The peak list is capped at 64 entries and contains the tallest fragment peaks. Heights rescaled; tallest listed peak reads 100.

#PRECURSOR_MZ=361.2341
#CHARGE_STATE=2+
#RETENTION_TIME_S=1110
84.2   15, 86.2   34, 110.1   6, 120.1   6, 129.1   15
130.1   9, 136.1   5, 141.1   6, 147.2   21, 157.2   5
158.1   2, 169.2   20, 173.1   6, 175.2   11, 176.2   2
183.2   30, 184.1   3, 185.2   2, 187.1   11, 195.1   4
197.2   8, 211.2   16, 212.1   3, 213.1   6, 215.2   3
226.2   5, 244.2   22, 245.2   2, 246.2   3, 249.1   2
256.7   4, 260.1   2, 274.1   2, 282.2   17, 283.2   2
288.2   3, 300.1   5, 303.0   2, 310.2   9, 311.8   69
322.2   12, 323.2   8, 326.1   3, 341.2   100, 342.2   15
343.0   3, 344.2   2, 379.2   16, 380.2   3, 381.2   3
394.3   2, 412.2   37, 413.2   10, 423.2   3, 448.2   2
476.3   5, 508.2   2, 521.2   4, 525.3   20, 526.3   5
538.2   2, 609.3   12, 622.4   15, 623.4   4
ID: VPLAPPK
ID confidence: 99%
Matched intensity: 60% | Bonds covered: 6 of 6 | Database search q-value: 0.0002 | Taxon: Homo sapiens | Stretches of unproven order: none
Peak annotations:
341.2  y3
311.8  y6(2+)
412.2  y4
86.2  imm. L/I
244.2  y2
147.2  y1
169.2  a2
525.3  y5
282.2  a3
129.1  y1-18
622.4  y6
413.2  y4 M+1
310.2  b3
197.2  b2
526.3  y5 M+1
226.2  y2-18
623.4  y6 M+1
381.2  b4

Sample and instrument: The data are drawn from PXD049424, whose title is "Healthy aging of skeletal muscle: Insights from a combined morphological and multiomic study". This one is from Homo sapiens. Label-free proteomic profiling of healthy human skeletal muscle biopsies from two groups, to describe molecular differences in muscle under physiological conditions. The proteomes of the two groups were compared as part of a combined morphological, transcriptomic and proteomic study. The protease used was trypsin. Instrument used: Orbitrap Fusion Lumos. Fragmentation used: HCD. Fragment masses are of low resolution, good to about 0.5 m/z.